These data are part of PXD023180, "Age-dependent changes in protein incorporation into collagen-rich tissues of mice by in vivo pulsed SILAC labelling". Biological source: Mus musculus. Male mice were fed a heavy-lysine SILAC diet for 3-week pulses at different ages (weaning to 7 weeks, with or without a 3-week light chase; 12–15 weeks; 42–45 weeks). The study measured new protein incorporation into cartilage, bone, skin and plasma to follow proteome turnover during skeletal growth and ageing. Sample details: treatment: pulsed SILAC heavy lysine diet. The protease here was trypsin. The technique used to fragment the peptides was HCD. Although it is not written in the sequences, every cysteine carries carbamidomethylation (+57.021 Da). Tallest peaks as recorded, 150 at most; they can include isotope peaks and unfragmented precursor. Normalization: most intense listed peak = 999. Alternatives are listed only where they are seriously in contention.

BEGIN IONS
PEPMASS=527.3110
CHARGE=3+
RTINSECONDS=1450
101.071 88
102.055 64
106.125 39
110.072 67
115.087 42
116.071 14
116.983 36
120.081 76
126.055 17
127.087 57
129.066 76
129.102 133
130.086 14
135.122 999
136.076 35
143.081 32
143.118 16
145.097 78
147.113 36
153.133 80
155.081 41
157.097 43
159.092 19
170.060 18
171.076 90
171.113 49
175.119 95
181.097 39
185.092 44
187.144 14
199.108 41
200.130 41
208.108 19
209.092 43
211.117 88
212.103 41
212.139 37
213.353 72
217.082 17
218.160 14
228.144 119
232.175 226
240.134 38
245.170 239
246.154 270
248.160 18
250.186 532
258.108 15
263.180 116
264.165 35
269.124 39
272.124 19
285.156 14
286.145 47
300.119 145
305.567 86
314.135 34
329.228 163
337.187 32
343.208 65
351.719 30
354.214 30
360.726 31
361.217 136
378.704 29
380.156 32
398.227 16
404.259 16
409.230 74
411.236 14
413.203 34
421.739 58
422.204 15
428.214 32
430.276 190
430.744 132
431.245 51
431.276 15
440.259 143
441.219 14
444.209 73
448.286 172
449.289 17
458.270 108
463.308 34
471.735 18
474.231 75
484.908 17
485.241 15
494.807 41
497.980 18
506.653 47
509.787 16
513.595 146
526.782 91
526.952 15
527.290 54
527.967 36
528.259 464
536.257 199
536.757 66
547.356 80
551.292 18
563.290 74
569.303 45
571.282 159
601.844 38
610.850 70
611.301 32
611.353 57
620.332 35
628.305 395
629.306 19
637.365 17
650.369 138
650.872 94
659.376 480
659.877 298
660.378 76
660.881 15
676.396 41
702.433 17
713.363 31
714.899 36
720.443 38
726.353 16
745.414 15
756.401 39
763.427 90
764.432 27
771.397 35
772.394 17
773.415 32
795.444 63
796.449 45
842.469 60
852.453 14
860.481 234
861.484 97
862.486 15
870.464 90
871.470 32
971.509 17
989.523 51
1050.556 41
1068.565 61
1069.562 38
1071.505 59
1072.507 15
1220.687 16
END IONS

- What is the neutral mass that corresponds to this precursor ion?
  With 1.00728 as the proton mass, (m/z − 1.00728) × 3 = 1578.911 Da.

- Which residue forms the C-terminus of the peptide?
  K, that is, lysine.

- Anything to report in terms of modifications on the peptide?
  Yes, it bears a heavy SILAC label on K1, a heavy SILAC label on K5 and a heavy SILAC label on K14.

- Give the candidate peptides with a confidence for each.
  K[Label:13C(6)]QPPK[Label:13C(6)]EPSEVPTPK[Label:13C(6)]
Probability: 99%
Close rivals: none

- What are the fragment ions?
  101.071 (Q immonium), 102.055 (E immonium), 135.122 (y1-H2O), 153.133 (y1), 232.175 (y2-H2O), 245.170 (b2-H2O), 246.154 (b2-NH3), 250.186 (y2), 263.180 (b2), 314.135 (int EPS), 329.228 (int PPK[Label:13C(6)]), 343.208 (b3-NH3), 351.719 (b6-H2O^2+), 360.726 (b6^2+), 361.217 (int PK[Label:13C(6)]E), 413.203 (int PSEV), 421.739 (y8-H2O^2+), 430.276 (y4-H2O), 430.744 (y8^2+), 431.245 (y8^2+ 13C), 431.276 (y4-H2O 13C), 440.259 (b4-NH3), 448.286 (y4), 449.289 (y4 13C), 458.270 (int PPK[Label:13C(6)]E), 547.356 (y5), 601.844 (y11-H2O^2+), 610.850 (y11^2+), 611.301 (int PSEVPT), 611.353 (y11^2+ 13C), 650.369 (y12-H2O^2+), 650.872 (y12-H2O^2+ 13C), 659.376 (y12^2+), 659.877 (y12^2+ 13C), 660.378 (y12^2+ 13C2), 660.881 (y12^2+ 13C3), 676.396 (y6), 702.433 (b6-H2O), 714.899 (y13-NH3^2+), 720.443 (b6), 745.414 (y7-H2O), 763.427 (y7), 764.432 (y7 13C), 842.469 (y8-H2O), 860.481 (y8), 861.484 (y8 13C), 862.486 (y8 13C2), 971.509 (y9-H2O), 989.523 (y9), 1220.687 (y11)

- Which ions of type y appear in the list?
  y1, y2, y4, y5, y6, y7, y8, y9, y11 and y12.

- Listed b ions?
  b2 and b6.

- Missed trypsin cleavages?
  Missed cleavages: none.